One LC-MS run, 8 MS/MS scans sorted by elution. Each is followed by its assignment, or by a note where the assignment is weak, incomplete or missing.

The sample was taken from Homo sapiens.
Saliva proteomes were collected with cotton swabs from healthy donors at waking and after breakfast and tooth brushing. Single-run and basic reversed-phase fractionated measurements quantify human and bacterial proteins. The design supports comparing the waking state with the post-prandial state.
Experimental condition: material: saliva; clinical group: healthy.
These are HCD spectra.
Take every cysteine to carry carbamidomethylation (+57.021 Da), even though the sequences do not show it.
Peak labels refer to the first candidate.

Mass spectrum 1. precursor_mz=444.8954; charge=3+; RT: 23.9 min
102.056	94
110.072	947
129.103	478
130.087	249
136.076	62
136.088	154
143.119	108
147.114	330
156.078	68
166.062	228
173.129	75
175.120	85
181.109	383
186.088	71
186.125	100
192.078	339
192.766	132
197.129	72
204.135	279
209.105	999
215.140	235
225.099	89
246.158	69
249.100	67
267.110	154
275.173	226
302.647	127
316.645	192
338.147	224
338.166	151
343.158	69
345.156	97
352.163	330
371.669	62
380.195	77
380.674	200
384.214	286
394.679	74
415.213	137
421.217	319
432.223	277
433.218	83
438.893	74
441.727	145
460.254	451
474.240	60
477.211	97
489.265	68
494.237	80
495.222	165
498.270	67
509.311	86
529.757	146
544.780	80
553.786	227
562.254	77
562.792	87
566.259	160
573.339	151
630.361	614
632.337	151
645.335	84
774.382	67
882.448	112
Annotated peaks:
  147.11 y1
  204.14 y2
  275.17 y3
  460.25 y5
  573.34 y6
  630.36 y7
  384.21 y8++
  882.45 y9
  441.73 y9++
  498.27 y10++
  562.79 y11++
  421.22 y12+++
  209.11 b2
  338.15 b3
  566.26 b5
  352.16 b6++
  380.67 b7++
  529.76 b10++
  129.10 y1-H2O
  130.09 y1-NH3
  186.13 y2-H2O
  553.79 y11-H2O++
  433.22 b4-H2O
  343.16 b6-H2O++
  371.67 b7-H2O++
  181.11 a2
  438.89 p-H2O+++
  186.09 int(GQ)
  249.10 int(HE-H2O)
  267.11 int(HE)
  380.20 int(HEI)
  495.22 int(HEIN(deam))
  102.06 imm(E)
  110.07 imm(H)
Shortlist:
* AHEIN(deam)HGIGQAGK [99%]
Modified residues: deamidation on N5
Share of listed intensity explained: 70%
Protein: Suprabasin (SBSN, Q6UWP8)
Position in protein: 98-110
Measured neutral mass: 1331.664 Da
Order not shown by the fragments: G9-Q10

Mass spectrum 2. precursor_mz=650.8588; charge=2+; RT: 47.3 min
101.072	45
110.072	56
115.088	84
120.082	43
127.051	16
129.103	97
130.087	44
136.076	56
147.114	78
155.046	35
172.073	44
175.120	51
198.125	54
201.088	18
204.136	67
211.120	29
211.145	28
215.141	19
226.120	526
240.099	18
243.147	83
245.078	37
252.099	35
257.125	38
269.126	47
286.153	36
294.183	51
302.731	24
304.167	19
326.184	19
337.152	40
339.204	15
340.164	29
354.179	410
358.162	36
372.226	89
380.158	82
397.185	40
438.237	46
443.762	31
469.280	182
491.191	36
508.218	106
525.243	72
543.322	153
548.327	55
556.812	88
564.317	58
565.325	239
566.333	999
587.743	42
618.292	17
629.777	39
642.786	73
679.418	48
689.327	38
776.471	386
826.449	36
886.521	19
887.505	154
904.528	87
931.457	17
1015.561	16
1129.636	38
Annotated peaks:
  147.11 y1
  204.14 y2
  372.23 y4
  469.28 y5
  566.33 y6
  679.42 y7
  776.47 y8
  904.53 y9
  1129.64 y11
  565.33 y11++
  172.07 b2
  269.13 b3
  397.19 b4
  525.24 b5
  129.10 y1-H2O
  130.09 y1-NH3
  887.51 y9-NH3
  1015.56 y10-NH3
  556.81 y11-NH3++
  155.05 b2-NH3
  252.10 b3-NH3
  380.16 b4-NH3
  508.22 b5-NH3
  198.13 int(PQ-CO)
  211.15 int(PL)
  226.12 int(PQ)
  257.13 int(QQ)
  339.20 int(QPL)
  340.16 int(NPQ)
  354.18 int(PQQ)
  564.32 int(PQQPL)
  101.07 imm(Q)
Shortlist:
* GNPQQPLPPPAGK [99%]
Modified residues: none
Share of listed intensity explained: 76%
Protein: Basic salivary proline-rich protein 3 (PRB3, Q04118)
Position in protein: 316-328
Measured neutral mass: 1299.703 Da
Order not shown by the fragments: G1-N2, P10-A11

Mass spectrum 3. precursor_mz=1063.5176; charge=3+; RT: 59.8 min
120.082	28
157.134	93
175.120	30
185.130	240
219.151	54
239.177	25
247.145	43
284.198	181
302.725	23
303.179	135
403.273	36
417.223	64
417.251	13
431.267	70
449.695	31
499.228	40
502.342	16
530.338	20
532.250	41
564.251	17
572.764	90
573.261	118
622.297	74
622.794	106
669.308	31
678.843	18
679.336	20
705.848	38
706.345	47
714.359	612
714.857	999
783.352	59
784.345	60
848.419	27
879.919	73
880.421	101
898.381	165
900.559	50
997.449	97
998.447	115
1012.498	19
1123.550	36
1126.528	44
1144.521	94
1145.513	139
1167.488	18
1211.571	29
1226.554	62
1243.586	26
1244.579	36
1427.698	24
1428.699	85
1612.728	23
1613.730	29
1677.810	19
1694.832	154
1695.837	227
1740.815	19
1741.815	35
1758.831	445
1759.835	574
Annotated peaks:
  175.12 y1
  303.18 y2
  417.22 y3
  532.25 y4
  669.31 y5
  783.35 y6
  898.38 y7
  449.70 y7++
  997.45 y8
  499.23 y8++
  1144.52 y9
  572.76 y9++
  1243.59 y10
  622.30 y10++
  678.84 y11++
  1427.70 y12
  714.36 y12++
  564.25 y9-NH3++
  1226.55 y10-NH3
  705.85 y12-NH3++
  284.20 int(ALV)
  431.27 int(ALVF)
  120.08 imm(F)
  573.26 y9++ isotope
  622.79 y10++ isotope
  706.35 y12-NH3++ isotope
  714.86 y12++ isotope
  998.45 y8 isotope
Shortlist:
* LKNWGEGWGFMPSDRALVFVDNHDNQR [90%]
Modified residues: none
Share of listed intensity explained: 55%
Measured neutral mass: 3187.531 Da
Order not shown by the fragments: L1-R15

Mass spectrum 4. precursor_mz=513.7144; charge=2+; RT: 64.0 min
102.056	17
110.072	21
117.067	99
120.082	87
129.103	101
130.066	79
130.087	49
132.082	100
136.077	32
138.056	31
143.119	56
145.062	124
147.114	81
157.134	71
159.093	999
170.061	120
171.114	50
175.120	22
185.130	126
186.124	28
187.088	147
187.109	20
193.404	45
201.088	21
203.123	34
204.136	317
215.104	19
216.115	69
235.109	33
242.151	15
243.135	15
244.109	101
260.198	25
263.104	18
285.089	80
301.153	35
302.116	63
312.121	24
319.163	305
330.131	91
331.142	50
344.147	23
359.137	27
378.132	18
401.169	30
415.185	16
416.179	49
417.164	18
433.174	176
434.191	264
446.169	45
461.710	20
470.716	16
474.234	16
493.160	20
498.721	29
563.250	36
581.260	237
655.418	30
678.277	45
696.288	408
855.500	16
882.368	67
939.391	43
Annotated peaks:
  147.11 y1
  204.14 y2
  319.16 y3
  434.19 y4
  581.26 y5
  696.29 y6
  882.37 y7
  939.39 y8
  145.06 b2
  331.14 b3
  446.17 b4
  129.10 y1-H2O
  130.09 y1-NH3
  186.12 y2-H2O
  187.11 y2-NH3
  301.15 y3-H2O
  416.18 y4-H2O
  417.16 y4-NH3
  563.25 y5-H2O
  678.28 y6-H2O
  433.17 y7-NH3++
  117.07 a2
  216.12 int(GW-CO)
  235.11 int(DF-CO)
  244.11 int(GW)
  263.10 int(DF)
  302.12 int(WD)
  359.14 int(GWD)
  378.13 int(DFN(deam))
  493.16 int(DFN(deam)D)
  120.08 imm(F)
  159.09 imm(W)
Shortlist:
* SGWDFN(deam)DGK [99%]
Modified residues: deamidation on N6
Share of listed intensity explained: 74%
Measured neutral mass: 1025.414 Da
Order not shown by the fragments: none

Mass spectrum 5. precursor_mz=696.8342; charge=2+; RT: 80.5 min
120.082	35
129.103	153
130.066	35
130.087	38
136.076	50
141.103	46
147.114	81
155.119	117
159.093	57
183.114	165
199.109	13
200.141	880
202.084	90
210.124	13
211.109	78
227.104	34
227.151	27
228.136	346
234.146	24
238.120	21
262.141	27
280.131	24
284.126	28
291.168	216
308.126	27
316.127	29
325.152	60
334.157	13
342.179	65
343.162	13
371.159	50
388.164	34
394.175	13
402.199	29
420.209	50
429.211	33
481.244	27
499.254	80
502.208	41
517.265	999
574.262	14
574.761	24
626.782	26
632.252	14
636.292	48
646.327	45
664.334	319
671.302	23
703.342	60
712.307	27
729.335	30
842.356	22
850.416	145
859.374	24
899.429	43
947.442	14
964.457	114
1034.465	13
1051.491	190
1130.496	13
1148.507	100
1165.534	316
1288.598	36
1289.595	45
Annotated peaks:
  147.11 y1
  234.15 y2
  291.17 y3
  420.21 y4
  517.27 y5
  664.33 y6
  850.42 y7
  964.46 y8
  1051.49 y9
  1165.53 y10
  228.14 b2
  342.18 b3
  429.21 b4
  729.34 b6
  129.10 y1-H2O
  130.09 y1-NH3
  402.20 y4-H2O
  499.25 y5-H2O
  646.33 y6-H2O
  1034.47 y9-NH3
  1148.51 y10-NH3
  574.26 y10-H2O++
  574.76 y10-NH3++
  210.12 b2-H2O
  211.11 b2-NH3
  325.15 b3-NH3
  712.31 b6-NH3
  859.37 b7-NH3
  200.14 a2
  199.11 int(PE-CO)
  202.08 int(NS)
  227.10 int(PE)
  284.13 int(PEG)
  316.13 int(NSN)
  334.16 int(WF)
  371.16 int(PEGS)
  388.16 int(SNW)
  502.21 int(NSNW)
  120.08 imm(F)
  159.09 imm(W)
Shortlist:
* NLNSNWFPEGSK [99%]
Modified residues: none
Share of listed intensity explained: 84%
Measured neutral mass: 1391.654 Da
Order not shown by the fragments: N1-L2

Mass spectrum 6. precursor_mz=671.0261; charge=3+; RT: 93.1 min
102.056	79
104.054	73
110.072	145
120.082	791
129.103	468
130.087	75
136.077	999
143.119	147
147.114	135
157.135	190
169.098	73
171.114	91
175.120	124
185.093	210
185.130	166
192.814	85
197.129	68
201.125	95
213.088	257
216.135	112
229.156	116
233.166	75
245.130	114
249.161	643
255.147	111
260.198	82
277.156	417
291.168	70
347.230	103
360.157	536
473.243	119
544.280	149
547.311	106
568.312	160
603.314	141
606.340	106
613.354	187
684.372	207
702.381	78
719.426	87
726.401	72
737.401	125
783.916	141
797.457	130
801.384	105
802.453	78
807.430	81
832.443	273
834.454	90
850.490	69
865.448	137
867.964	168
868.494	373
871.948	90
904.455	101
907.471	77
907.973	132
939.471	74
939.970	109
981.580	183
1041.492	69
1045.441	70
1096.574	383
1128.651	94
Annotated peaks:
  147.11 y1
  291.17 y3
  801.38 y7
  1096.57 y10
  726.40 y13++
  783.92 y14++
  832.44 y15++
  867.96 y16++
  277.16 b2
  129.10 y1-H2O
  130.09 y1-NH3
  216.14 y2-H2O
  547.31 b10-H2O++
  249.16 a2
  143.12 int(VA-CO)
  157.14 int(LA-CO)
  169.10 int(AP)
  171.11 int(VA)
  185.09 int(PN(deam)-CO)
  185.13 int(LA)
  197.13 int(PV)
  213.09 int(PN(deam))
  568.31 int(PN(deam)NLK)
  102.06 imm(E)
  120.08 imm(F)
  136.08 imm(Y)
Shortlist:
* YLAPN(deam)NLKPVVAEFYGSK [80%]
* YLAPNN(deam)LKPVVAEFYGSK [10%]
Protein: Serotransferrin (TF, P02787)
Position in protein: 90-107
Measured neutral mass: 2010.056 Da

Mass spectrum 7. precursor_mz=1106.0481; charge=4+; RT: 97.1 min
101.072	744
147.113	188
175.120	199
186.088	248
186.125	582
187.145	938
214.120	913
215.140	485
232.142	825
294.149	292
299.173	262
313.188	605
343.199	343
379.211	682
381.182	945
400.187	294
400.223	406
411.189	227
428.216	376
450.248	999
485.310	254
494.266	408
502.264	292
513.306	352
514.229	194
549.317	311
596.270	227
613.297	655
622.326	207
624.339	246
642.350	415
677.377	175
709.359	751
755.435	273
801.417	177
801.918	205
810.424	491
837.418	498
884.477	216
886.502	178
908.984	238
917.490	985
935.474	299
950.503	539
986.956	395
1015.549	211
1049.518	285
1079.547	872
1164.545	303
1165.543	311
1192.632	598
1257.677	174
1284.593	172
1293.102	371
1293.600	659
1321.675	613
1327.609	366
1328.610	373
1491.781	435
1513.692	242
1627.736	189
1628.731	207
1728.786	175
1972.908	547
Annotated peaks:
  175.12 y1
  232.14 y2
  379.21 y3
  450.25 y4
  549.32 y5
  677.38 y6
  935.47 y9
  1049.52 y10
  1164.55 y11
  1327.61 y12
  1513.69 y13
  1627.74 y14
  1728.79 y15
  1972.91 y17
  986.96 y17++
  1293.10 y23++
  1284.59 y23-NH3++
  299.17 int(QVA)
  313.19 int(NVV)
  400.19 int(VDGQ)
  428.22 int(NVVD)
  101.07 imm(Q)
  1165.54 y11 isotope
  1293.60 y23++ isotope
  1328.61 y12 isotope
  1628.73 y14 isotope
Shortlist:
* (carb)-HRWRQIRNMVIFRNVVDGQPFTNWYDNGSNQVAFGR [90%]
Modified residues: carbamylation on the N-terminus
Share of listed intensity explained: 39%
Protein: Pancreatic alpha-amylase (AMY2A, P04746)
Position in protein: 401-436
Measured neutral mass: 4420.163 Da
Order not shown by the fragments: H1-R13, N14-Q19, P20-F21, G28-N30

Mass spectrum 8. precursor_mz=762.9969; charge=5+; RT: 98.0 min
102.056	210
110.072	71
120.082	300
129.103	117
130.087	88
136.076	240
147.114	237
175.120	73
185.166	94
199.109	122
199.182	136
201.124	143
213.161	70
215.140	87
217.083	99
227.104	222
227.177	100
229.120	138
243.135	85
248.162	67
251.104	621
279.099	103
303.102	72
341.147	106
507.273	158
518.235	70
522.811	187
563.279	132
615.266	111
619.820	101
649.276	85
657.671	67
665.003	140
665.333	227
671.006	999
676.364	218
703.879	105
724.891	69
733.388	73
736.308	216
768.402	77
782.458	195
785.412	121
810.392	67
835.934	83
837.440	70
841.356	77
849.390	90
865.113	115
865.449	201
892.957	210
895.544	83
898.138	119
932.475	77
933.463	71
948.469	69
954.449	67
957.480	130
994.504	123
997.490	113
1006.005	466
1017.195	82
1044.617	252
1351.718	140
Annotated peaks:
  147.11 y1
  782.46 y7
  895.54 y8
  703.88 y12++
  785.41 y13++
  835.93 y14++
  892.96 y15++
  957.48 y16++
  1006.01 y17++
  671.01 y17+++
  129.10 y1-H2O
  130.09 y1-NH3
  948.47 y16-H2O++
  997.49 y17-NH3++
  341.15 int(PEN)
  102.06 imm(E)
  110.07 imm(H)
  120.08 imm(F)
  136.08 imm(Y)
Shortlist:
* (ac)-APDGLAVLAAFVEVKNYPENTYYSNFISHLANIK [90%]
Modified residues: acetylation on the N-terminus
Share of listed intensity explained: 41%
Protein: Carbonic anhydrase 6 (CA6, P23280)
Position in protein: 155-188
Measured neutral mass: 3809.948 Da
Order not shown by the fragments: A1-Y17, Y23-F26, S28-I33